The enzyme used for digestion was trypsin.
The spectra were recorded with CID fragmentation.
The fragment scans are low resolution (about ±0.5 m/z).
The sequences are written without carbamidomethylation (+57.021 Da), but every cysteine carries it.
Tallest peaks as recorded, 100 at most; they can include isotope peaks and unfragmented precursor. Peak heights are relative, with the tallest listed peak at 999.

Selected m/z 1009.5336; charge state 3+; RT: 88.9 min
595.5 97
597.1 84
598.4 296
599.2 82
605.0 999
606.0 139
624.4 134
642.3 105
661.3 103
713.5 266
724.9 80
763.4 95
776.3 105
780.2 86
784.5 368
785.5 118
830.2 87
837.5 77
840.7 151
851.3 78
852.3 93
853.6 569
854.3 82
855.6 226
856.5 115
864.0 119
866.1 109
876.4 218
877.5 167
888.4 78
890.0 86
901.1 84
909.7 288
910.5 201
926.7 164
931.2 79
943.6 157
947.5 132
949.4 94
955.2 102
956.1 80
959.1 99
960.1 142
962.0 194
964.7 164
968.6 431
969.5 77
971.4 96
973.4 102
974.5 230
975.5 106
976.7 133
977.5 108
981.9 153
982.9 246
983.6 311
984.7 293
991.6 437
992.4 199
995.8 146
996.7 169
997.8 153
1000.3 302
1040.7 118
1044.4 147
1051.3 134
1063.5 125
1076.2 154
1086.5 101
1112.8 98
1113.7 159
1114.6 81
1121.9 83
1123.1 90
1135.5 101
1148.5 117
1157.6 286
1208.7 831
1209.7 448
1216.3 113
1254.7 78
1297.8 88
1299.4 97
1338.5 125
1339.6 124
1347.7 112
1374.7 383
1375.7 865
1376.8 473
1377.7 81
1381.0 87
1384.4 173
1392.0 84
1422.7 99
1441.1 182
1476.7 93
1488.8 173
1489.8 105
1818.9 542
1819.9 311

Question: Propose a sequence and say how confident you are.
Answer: FGQSPVFIASTLVEDGGLPQGAAADPAGLIK, probability 0.99

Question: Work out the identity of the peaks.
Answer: 598.4 -> y6, 713.5 -> y7, 784.5 -> y8, 855.6 -> y9, 983.6 -> y11, 1208.7 -> y13, 605.0 -> y13++, 840.7 -> y18++, 890.0 -> y19++, 1040.7 -> y22++, 1076.2 -> y23++, 763.4 -> b7, 876.4 -> b8, 947.5 -> b9, 1135.5 -> b11, 1476.7 -> b14, 853.6 -> b17++, 1818.9 -> b18, 1051.3 -> b21++, 1086.5 -> b22++, 1157.6 -> b24++, 1299.4 -> b27++, 1384.4 -> b29++, 1441.1 -> b30++, 837.5 -> y9-H2O, 1254.7 -> b26-H2O++, 1347.7 -> b13 or y28++, 599.2 -> y6 iso1, 785.5 -> y8 iso1, 856.5 -> y9 iso1, 1209.7 -> y13 iso1, 1819.9 -> b18 iso1

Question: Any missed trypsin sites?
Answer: Missed cleavages: none.